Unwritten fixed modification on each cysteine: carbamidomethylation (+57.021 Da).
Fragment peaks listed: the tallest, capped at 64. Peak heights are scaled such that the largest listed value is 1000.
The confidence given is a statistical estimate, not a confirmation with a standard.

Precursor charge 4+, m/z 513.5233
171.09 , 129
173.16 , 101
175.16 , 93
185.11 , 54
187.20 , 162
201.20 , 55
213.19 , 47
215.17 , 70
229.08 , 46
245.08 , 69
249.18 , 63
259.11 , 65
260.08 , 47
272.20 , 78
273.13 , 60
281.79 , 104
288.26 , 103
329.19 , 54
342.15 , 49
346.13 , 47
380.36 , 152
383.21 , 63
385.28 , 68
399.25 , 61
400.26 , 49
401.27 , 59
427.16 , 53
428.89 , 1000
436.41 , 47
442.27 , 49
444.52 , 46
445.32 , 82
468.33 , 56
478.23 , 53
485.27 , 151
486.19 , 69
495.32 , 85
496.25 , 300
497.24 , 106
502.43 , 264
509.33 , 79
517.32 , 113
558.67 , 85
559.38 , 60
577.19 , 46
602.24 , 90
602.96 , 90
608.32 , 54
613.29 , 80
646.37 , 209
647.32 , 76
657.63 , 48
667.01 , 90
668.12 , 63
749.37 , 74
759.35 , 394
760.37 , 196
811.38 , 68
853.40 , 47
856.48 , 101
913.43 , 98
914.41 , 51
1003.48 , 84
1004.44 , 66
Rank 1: IKNAYEESLDQ(deam)LETLKR
Confidence: 0.90
Modified residues: deamidation on Q11; Molecular formula: C89H147N23O32; Calculated monoisotopic mass: 2050.0583 Da; Precursor error: +2.8 ppm; Intensity explained: 31%; Cleavages seen: 9 of 16; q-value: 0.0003; Measured neutral mass: 2050.064 Da; Order taken from the database: I1-A4, Y5-E6, D10-Q11, T14-K16
Ion assignments:
- 175.16: y1
- 259.11: y4^2
- 380.36: y6^2
- 427.16: b4
- 468.33: b8^2
- 502.43: y8^2
- 517.32: y4
- 558.67: y9^2
- 602.24: y10^2
- 646.37: y5
- 647.32: y5 isotope
- 667.01: y11^2
- 759.35: y6
- 760.37: y6 isotope
- 1003.48: y8
- 1004.44: y8 isotope

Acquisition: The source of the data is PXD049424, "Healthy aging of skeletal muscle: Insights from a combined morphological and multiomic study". organism=Homo sapiens. Recorded for this sample: material: skeletal muscle biopsy; clinical group: healthy (no neuromuscular disorder); extract: whole tissue protein lysate, tryptic digest. Protease: trypsin. Fragment spectra were generated by HCD and measured on Orbitrap Fusion Lumos. Fragment m/z values are accurate only to about 0.5.